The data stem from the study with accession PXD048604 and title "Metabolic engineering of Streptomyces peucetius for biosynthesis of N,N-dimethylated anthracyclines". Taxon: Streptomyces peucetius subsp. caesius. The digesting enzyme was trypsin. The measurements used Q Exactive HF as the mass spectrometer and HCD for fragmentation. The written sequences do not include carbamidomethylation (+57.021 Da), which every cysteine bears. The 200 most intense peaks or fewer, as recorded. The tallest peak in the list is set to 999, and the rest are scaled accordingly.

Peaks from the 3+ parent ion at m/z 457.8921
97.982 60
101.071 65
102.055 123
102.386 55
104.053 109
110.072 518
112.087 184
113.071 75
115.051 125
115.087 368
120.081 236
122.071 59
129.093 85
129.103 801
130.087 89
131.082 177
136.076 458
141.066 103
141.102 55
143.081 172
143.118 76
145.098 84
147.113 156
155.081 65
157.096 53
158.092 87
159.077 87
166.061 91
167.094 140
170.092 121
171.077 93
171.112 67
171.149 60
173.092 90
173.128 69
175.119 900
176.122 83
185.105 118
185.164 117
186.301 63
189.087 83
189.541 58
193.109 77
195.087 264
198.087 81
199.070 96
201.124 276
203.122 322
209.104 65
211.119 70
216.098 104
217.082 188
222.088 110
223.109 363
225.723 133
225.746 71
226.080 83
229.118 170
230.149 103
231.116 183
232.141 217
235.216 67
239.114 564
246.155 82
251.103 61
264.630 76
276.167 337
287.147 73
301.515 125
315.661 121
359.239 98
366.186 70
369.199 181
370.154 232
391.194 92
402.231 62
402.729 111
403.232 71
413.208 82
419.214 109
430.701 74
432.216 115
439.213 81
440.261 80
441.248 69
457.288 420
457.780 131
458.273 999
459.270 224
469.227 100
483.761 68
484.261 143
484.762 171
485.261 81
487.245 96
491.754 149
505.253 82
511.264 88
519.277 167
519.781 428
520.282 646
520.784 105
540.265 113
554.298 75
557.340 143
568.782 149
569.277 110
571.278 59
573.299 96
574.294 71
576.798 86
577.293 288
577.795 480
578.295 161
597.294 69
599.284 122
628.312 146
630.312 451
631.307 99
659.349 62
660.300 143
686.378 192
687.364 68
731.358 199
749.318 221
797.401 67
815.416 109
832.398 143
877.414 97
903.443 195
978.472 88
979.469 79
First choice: THMVATTGGFHGR (confidence 99%)
Modifications: none; Elemental formula: C58H90N20O17S; Calculated mass: 1370.6514 Da; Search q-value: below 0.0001; Stretches of unproven order: T1-H2, G9-F10
Annotated peaks: 175.12 -> y1+, 232.14 -> y2+, 369.20 -> y3+, 185.11 -> y3++, 573.30 -> y5+, 287.15 -> y5++, 630.31 -> y6+, 315.66 -> y6++, 731.36 -> y7+, 366.19 -> y7++, 832.40 -> y8+, 903.44 -> y9+, 239.11 -> b2+, 370.15 -> b3+, 469.23 -> b4+, 540.27 -> b5+, 599.28 -> b12++, 158.09 -> y1-NH3+, 391.19 -> b8-H2O++, 211.12 -> a2+, 198.09 -> internal TGG-H2O, 216.10 -> internal TGG, 439.21 -> internal HMVA, 104.05 -> immonium M, 110.07 -> immonium H, 112.09 -> immonium R-NH3, 120.08 -> immonium F, 176.12 -> y1+ isotope